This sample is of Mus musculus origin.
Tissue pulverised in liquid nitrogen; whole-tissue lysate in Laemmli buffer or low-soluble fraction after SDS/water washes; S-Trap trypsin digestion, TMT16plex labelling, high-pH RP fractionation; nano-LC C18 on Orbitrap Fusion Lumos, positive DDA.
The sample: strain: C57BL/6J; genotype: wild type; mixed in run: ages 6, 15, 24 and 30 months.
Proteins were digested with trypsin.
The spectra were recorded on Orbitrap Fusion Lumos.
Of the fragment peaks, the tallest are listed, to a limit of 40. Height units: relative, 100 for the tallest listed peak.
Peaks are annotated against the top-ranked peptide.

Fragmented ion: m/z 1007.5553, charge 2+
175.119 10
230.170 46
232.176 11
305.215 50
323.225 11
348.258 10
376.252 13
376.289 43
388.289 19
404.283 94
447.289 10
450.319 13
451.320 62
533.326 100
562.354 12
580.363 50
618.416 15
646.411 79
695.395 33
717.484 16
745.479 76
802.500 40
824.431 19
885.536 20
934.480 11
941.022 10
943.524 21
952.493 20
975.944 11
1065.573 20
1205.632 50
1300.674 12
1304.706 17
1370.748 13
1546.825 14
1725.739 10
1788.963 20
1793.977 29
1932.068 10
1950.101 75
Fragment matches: 451.320 y1 +K[TMTpro] | 580.363 y2 +E | 695.395 y3 +D | 824.431 y4 +E | 952.493 y5 +Q | 1065.573 y6 +L | 404.283 b1 +[TMTpro]-V | 533.326 b2 +E | 646.411 b3 +I | 745.479 b4 +V | 802.500 b5 +G | 562.354 y2-H2O | 934.480 y5-H2O | 1205.632 y8-CH4SO | 1304.706 y9-CH4SO | 1546.825 y11-CH4SO | 885.536 b6-CH4SO | 1370.748 b10-CH4SO | 376.289 a1 | 618.416 a3 | 717.484 a4 | 305.215 tag ion
Proposed peptide: [TMTpro]-VEIVGM[Oxidation]LQEDEK[TMTpro]
Estimated probability: 99%
Other candidates: nothing close
Precursor mass error: +0.5 ppm
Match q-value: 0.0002
From protein: Serine/threonine-protein phosphatase 4 regulatory subunit 3A (Ppp4r3a, Q6P2K6)
Position in protein: 298-309
Species: Mus musculus
Precursor neutral mass: 2013.096 Da
Order not fixed by the main ion series: none